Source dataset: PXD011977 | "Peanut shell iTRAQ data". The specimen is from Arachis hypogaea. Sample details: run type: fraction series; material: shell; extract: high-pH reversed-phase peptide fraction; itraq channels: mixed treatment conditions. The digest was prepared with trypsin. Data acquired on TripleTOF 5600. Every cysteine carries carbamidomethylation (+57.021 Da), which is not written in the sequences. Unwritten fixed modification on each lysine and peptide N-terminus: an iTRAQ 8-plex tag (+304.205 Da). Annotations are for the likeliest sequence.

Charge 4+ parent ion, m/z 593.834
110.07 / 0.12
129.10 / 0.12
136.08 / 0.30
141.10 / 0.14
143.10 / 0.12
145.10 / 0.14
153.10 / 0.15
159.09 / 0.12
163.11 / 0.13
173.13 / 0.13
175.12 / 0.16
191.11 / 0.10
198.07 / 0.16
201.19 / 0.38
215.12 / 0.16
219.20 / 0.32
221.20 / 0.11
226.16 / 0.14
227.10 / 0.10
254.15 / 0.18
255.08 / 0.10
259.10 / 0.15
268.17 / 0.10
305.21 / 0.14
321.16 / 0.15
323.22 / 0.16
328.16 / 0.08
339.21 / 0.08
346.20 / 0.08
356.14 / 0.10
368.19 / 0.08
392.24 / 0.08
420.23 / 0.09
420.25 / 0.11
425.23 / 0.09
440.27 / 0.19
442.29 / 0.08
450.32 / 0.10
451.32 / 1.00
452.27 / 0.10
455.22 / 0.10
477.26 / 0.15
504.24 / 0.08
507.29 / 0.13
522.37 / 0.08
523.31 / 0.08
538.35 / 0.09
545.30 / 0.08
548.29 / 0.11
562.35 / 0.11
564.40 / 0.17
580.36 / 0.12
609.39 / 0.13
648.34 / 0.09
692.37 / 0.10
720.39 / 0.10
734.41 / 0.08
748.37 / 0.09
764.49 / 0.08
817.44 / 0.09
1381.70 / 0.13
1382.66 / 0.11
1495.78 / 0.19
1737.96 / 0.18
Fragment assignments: 451.32 -> y1 +K, 523.31 -> b2 +AF, 268.17 -> y2-NH3^2+, 305.21 -> cleaved tag
Shortlist:
1. AFSVAVGLGQVNSNGDTK	55%
2. DLDYIGRDELLEALK picked at isotope +1	10%
3. another sequence or form	35%